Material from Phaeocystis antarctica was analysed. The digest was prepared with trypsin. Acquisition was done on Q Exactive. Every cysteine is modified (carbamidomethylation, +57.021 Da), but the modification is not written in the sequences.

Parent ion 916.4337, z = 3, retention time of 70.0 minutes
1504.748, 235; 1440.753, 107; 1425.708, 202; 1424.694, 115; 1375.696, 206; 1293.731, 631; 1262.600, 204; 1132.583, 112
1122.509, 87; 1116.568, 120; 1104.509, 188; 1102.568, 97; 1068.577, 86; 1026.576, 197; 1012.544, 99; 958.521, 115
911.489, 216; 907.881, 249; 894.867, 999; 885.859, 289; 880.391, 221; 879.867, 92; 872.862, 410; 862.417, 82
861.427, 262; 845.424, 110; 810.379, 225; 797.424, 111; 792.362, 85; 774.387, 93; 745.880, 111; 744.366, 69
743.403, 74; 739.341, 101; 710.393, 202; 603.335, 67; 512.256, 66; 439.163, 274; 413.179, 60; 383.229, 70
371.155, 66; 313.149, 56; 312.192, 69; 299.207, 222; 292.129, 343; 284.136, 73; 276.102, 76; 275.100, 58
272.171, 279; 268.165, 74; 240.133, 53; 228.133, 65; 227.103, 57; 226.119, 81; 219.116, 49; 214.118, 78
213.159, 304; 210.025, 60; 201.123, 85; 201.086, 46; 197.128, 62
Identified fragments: 603.335 -> y5, 774.387 -> y7 +GN, 861.427 -> y8 +S, 1132.583 -> y11 +GTL, 739.341 -> b6, 810.379 -> b7 +A, 1122.509 -> b11, 710.393 -> y7-CH4SO, 797.424 -> y8-CH4SO, 1068.577 -> y11-CH4SO, 792.362 -> b7-H2O, 1104.509 -> b11-H2O
Matches:
* EIMEHVAPAGSMYQAGTLSGNPLAM(ox)R [85%]
Chemical formula: C116H187N33O38S3
Mass error: -3.1 ppm
From protein: glutamate-1-semialdehyde 2,1-aminomutase (PANT1444_LOCUS16460, A0A7S0F5C6)
Protein's organism: Phaeocystis antarctica
Order not shown by the fragments: E1-V6, P8-S11, M12-A15, G16-L18, G20-N21, P22-R26